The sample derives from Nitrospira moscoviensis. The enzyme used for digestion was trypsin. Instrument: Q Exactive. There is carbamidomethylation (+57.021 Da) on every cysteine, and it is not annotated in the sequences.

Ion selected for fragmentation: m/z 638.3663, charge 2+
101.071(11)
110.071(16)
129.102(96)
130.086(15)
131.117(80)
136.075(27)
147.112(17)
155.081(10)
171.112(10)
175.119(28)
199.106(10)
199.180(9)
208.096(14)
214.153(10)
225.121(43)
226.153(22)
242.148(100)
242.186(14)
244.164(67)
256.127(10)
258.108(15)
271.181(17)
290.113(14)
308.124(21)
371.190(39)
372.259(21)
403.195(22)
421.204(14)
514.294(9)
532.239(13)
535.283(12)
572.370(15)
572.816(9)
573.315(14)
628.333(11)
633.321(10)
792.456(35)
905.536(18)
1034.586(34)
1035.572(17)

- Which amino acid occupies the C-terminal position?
  Lysine, symbol K.

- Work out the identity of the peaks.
  101.071: imm Q, 129.102: y1-H2O, 130.086: y1-NH3, 136.075: imm Y, 147.112: y1, 171.112: internal-LG, 214.153: a2, 225.121: b2-NH3, 226.153: y2-H2O, 242.148: b2, 242.186: internal-LK, 244.164: y2, 258.108: internal-QE, 290.113: internal-GYS-H2O, 308.124: internal-GYS, 371.190: b3, 372.259: y3, 421.204: internal-LGYS, 572.370: y5, 572.816: y10-H2O++, 573.315: y10-NH3++, 792.456: y7, 905.536: y8, 1034.586: y9

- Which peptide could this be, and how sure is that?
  {"LQELGYSLKPK": 0.99}

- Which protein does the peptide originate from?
  Xaa-Pro aminopeptidase (pepP, A0A0K2GFL6), residues 118 to 128.

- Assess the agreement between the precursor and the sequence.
  m/z calculated: 638.3690. Resulting error: -4.2 ppm.

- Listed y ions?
  y1, y2, y3, y5, y7, y8 and y9.

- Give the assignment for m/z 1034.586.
  m/z: 1034.586 | Ion: y9 | Description: the last 9 residues (ELGYSLKPK), charge 1+